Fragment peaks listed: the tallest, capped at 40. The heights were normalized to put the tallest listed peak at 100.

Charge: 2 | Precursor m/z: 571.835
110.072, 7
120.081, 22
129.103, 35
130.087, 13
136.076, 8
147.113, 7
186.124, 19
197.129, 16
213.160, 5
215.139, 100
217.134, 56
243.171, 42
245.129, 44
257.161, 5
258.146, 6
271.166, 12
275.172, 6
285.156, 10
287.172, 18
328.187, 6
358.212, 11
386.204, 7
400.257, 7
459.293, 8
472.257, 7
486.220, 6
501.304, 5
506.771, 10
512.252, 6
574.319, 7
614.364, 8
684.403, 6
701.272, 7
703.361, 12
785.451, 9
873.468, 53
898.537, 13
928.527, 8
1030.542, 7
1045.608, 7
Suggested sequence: PFLNGLTGKPV - very strong, 99%
Elemental formula: C54H87N13O14 | Calculated monoisotopic mass: 1141.6495 Da | Explained intensity: 57% | Bonds covered: 7 of 10 | Protein match: Small nuclear ribonucleoprotein F (SNRPF, P62306) | Location: 9-19 | Neutral mass: 1141.655 Da | Residues whose order the peaks leave open: G5-L6, G8-K9, P10-V11
Annotated peaks:
110.072, 7 = none
120.081, 22 = imm(F)
129.103, 35 = none
130.087, 13 = none
136.076, 8 = none
147.113, 7 = none
186.124, 19 = int. GK
197.129, 16 = y2-H2O+
213.160, 5 = none
215.139, 100 = y2+
217.134, 56 = a2+
243.171, 42 = none
245.129, 44 = b2+
257.161, 5 = none
258.146, 6 = none
271.166, 12 = none
275.172, 6 = none
285.156, 10 = int. LNG
287.172, 18 = int. TGK
328.187, 6 = none
358.212, 11 = b3+
386.204, 7 = int. NGLT
400.257, 7 = y4+
459.293, 8 = none
472.257, 7 = b4+
486.220, 6 = none
501.304, 5 = y5+
506.771, 10 = none
512.252, 6 = b5-NH3+
574.319, 7 = none
614.364, 8 = none
684.403, 6 = none
701.272, 7 = none
703.361, 12 = none
785.451, 9 = y8+
873.468, 53 = none
898.537, 13 = y9+
928.527, 8 = b9+
1030.542, 7 = none
1045.608, 7 = y10+

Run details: Sample origin: Homo sapiens. Sample conditions: material: stimulated saliva; extract: LysC and trypsin digest; method: nano-LC C18 reversed phase, Q Exactive HF, top12 DDA HCD. Fragmentation type: HCD.